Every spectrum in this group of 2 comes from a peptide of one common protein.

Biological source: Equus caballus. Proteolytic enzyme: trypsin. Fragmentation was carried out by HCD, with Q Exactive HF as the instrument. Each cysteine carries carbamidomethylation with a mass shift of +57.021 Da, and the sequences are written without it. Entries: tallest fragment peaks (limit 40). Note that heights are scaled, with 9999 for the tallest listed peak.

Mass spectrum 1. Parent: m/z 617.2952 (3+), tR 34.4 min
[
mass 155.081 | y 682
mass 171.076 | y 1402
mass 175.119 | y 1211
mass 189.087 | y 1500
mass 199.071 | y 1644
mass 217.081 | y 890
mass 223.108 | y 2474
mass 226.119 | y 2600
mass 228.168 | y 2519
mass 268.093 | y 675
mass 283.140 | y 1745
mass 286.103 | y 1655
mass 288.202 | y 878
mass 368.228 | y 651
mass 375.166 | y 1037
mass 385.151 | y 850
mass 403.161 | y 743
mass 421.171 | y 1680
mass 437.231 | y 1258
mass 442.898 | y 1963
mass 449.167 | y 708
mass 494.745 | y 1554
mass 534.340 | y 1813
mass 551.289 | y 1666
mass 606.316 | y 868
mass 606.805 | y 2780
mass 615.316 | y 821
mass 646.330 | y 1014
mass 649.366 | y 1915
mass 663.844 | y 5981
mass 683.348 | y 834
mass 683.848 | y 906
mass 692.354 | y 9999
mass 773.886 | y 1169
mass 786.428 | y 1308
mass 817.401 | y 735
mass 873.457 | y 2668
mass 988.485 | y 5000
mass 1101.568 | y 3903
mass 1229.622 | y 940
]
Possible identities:
1) ESSYGPQIDSHDFVLR, very strong
Fragment matches: 155.081 is int. GP; 175.119 is y1; 189.087 is a2; 199.071 is b2-H2O; 217.081 is b2; 226.119 is int. PQ; 283.140 is int. GPQ; 286.103 is b3-H2O; 288.202 is y2; 437.231 is y7^2+; 449.167 is b4-H2O; 494.745 is y8^2+; 534.340 is y4; 551.289 is y9^2+; 606.316 is y10-H2O^2+; 606.805 is y10-NH3^2+; 615.316 is y10^2+; 649.366 is y5; 663.844 is y11^2+; 683.348 is y12-H2O^2+; 683.848 is y12-H2O^2+ iso1; 692.354 is y12^2+; 773.886 is y13^2+; 786.428 is y6; 817.401 is y14^2+; 873.457 is y7; 988.485 is y8; 1101.568 is y9; 1229.622 is y10

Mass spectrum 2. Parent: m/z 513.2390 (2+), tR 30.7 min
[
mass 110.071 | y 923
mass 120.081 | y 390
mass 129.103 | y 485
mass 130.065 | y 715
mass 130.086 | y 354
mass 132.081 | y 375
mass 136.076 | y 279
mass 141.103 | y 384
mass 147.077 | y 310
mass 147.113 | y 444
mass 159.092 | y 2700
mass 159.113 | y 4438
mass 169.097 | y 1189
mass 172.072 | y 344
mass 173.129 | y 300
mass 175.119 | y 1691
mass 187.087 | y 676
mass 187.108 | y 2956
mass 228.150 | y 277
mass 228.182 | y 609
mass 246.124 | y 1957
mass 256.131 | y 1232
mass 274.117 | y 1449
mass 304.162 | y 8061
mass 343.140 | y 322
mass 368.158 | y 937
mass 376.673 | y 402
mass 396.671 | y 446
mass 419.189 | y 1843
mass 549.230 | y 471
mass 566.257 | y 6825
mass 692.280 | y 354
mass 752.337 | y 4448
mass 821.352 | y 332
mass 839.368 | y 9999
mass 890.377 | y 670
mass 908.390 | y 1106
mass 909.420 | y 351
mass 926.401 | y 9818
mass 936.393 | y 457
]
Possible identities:
1) VSSWFDER, very strong
Fragment matches: 120.081 is F immonium; 159.092 is W immonium; 159.113 is a2; 169.097 is b2-H2O; 175.119 is y1; 187.108 is b2; 246.124 is int. SW-CO; 256.131 is b3-H2O; 274.117 is int. SW; 304.162 is y2; 368.158 is y5-NH3^2+; 376.673 is y5^2+; 419.189 is y3; 549.230 is y4-NH3; 566.257 is y4; 752.337 is y5; 821.352 is y6-H2O; 839.368 is y6; 908.390 is y7-H2O; 926.401 is y7

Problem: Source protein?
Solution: CMP-N-acetylneuraminate-beta-galactosamide-alpha-2,3-sialyltransferase 1 (ST3GAL1, F6Q8K7).

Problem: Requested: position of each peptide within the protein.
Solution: VSSWFDER (72-79), ESSYGPQIDSHDFVLR (155-170).

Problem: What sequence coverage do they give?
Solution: Residues covered: 24; residues in the protein: 342; coverage: 7%.